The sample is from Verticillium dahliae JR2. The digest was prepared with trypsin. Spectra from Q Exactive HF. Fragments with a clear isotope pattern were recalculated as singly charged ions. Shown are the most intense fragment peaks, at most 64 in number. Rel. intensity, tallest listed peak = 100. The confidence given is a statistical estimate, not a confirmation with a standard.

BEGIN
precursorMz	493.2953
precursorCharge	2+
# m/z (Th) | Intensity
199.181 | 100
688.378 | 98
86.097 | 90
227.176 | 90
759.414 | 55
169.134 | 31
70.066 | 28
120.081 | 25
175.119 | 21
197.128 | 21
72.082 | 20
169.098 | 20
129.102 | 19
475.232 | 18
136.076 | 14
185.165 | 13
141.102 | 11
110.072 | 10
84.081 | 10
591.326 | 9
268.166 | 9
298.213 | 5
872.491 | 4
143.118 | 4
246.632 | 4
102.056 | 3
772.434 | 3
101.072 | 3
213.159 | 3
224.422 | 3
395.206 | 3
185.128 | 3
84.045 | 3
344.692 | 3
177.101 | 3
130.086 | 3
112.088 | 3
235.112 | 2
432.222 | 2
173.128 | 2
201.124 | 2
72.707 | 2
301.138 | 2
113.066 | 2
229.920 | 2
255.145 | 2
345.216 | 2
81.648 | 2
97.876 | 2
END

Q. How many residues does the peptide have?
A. A total of 9 residues.

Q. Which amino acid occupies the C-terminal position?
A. R, arginine.

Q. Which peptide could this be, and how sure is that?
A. LLAPVPGYR
Match confidence: 99%
Next best: none in contention

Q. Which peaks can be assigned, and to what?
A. 199.181: a(2); 688.378: y(6); 86.097: immonium L/I; 227.176: b(2); 759.414: y(7); 169.134: int(PV-CO); 70.066: immonium P; 175.119: y(1); 197.128: int(PV); 72.082: immonium V; 169.098: int(AP); 475.232: y(4)-NH3; 136.076: immonium Y; 141.102: int(AP-CO); 591.326: y(5); 268.166: int(APV); 298.213: b(3); 246.632: y(4)++; 395.206: y(3); 185.128: int(LA); 344.692: y(6)++; 112.088: immonium R-NH3